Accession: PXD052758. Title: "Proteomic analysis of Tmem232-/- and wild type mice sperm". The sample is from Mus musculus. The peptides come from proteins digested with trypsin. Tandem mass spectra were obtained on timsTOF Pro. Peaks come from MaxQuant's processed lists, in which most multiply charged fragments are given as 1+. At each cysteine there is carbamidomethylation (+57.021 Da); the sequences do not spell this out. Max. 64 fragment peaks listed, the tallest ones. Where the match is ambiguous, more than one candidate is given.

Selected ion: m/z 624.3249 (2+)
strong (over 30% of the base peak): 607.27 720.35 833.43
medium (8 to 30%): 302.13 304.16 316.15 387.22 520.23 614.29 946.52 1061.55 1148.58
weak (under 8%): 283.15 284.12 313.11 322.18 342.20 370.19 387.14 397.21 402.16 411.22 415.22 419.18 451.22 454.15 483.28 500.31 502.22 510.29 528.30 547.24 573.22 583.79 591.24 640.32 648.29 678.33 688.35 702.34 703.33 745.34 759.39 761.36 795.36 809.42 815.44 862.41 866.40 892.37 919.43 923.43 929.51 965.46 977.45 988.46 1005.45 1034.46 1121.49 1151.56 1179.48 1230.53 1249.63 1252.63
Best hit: VSDLLLSTDER (0.99)
Mods: none
Elemental formula: C52H90N14O21
Calculated monoisotopic mass: 1246.6405 Da
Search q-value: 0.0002
Protein: Fatty acid synthase (Fasn, P19096)
Location: 534-544
Species: Mus musculus
Order not shown by the fragments: E10-R11
Peak assignments:
720.35  y6
833.43  y7
607.27  y5
1061.55  y9
946.52  y8
1148.58  y10
302.13  b3
304.16  y2
520.23  y4
316.15  internal SDL
387.22  a4
284.12  b3-H2O
500.31  a5
703.33  y6-NH3
415.22  b4
702.34  y6-H2O
528.30  b5
342.20  internal DLL
397.21  b4-H2O
510.29  b5-H2O
502.22  y4-H2O
402.16  y3-NH3
419.18  y3